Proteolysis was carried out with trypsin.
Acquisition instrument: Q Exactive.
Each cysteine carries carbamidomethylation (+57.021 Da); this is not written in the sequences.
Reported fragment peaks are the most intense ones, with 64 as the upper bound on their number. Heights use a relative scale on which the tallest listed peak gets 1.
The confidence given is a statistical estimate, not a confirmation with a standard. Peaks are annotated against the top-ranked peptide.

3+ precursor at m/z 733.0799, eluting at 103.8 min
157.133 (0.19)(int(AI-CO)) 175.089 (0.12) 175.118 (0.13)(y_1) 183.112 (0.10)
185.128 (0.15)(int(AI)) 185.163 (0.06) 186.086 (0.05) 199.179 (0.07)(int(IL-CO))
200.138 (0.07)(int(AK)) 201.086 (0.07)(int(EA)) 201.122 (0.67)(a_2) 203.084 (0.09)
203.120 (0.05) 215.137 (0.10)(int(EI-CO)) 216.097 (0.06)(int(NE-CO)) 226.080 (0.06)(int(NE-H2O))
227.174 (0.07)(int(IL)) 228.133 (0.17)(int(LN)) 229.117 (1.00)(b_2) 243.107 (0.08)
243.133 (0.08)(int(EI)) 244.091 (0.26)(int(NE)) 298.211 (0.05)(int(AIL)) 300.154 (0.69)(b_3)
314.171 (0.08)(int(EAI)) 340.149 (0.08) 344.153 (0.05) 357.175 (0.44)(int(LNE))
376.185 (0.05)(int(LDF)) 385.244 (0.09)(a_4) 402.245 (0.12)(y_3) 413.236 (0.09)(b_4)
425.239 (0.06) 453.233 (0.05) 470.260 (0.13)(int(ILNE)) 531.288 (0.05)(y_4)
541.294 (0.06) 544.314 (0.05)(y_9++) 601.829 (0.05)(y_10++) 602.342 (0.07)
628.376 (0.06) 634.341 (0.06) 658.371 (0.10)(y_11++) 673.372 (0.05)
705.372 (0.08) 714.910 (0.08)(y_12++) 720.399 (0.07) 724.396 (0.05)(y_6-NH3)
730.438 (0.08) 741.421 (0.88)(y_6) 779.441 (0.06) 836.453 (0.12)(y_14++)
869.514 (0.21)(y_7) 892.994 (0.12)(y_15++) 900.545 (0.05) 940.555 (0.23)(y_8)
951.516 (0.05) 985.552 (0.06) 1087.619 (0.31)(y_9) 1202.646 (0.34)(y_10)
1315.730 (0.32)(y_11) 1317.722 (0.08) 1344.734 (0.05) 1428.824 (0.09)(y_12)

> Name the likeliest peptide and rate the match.
#1 VEAILNEILDFAKPLELNR	fairly high

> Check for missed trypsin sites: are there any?
There are none.

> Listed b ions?
b2, b3 and b4.